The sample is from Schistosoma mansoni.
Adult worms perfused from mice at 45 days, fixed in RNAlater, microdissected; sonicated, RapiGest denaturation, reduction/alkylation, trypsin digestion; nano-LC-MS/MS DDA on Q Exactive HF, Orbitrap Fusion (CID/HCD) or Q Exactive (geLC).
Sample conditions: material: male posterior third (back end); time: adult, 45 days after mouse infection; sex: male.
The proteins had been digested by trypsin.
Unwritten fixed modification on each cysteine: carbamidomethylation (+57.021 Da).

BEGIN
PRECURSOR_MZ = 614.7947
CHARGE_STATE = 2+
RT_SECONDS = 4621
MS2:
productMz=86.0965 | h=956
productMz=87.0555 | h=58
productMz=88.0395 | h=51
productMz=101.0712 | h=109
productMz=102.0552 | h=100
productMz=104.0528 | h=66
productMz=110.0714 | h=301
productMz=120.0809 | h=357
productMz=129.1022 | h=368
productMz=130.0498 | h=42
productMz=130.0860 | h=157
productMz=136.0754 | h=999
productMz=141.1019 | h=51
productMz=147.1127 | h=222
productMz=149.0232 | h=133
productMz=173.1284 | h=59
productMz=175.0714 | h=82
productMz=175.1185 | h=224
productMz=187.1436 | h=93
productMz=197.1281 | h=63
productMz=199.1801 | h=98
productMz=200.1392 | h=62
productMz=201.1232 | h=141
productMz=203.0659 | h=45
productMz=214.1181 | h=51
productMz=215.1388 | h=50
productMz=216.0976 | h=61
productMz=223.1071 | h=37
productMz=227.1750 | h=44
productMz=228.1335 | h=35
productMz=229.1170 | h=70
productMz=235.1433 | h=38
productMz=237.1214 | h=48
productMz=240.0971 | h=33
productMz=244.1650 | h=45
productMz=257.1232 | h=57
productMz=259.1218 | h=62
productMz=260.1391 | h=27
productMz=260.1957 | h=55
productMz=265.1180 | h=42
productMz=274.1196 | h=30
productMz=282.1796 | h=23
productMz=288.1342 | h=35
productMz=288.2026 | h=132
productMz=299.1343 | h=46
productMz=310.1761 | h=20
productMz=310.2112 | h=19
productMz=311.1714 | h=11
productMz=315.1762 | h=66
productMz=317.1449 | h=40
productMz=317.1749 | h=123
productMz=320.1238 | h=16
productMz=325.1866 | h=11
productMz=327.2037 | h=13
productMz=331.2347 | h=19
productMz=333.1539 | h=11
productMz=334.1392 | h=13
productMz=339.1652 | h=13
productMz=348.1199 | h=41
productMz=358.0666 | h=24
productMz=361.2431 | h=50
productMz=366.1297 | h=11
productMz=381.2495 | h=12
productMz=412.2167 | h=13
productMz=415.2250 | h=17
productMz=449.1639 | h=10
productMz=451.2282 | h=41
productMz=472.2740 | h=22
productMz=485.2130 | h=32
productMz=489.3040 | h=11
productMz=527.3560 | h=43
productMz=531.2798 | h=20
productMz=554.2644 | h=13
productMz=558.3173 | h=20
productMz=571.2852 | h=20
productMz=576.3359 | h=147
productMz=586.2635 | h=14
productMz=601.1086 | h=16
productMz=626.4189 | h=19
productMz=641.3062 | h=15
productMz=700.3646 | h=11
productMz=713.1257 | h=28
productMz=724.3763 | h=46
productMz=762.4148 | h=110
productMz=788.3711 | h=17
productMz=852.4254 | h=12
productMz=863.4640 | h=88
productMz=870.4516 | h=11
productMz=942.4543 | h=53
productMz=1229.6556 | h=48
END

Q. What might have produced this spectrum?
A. DSYTWSQTIK
Probability correct: 99%

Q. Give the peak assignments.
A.
- L/I immonium, 86.0965
- a1, 88.0395
- Q immonium, 101.0712
- y1-18, 129.1022
- y1-17, 130.0860
- Y immonium, 136.0754
- y1, 147.1127
- a2, 175.0714
- internal TI-28, 187.1436
- internal TI-18, 197.1281
- b2, 203.0659
- internal TI, 215.1388
- internal SQ, 216.0976
- internal YT-28, 237.1214
- internal TW-28, 260.1391
- y2, 260.1957
- internal YT, 265.1180
- internal WS, 274.1196
- internal TW, 288.1342
- internal SQT-18, 299.1343
- internal SQT, 317.1449
- b3-18, 348.1199
- y3, 361.2431
- b3, 366.1297
- b4-18, 449.1639
- y4-17, 472.2740
- y4, 489.3040
- y5, 576.3359
- y6, 762.4148
- y7, 863.4640

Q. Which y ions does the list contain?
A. y1, y2, y3, y4, y5, y6 and y7.

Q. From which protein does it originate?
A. Nuclear movement protein related (A0A3Q0KLF0), residues 144 to 153.

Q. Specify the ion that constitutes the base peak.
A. The signal at m/z 136.0754 corresponds to Y immonium, namely the immonium ion of tyrosine.

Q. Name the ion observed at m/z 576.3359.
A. mz=576.3359; ion=y5; description=the last 5 residues (SQTIK), charge 1+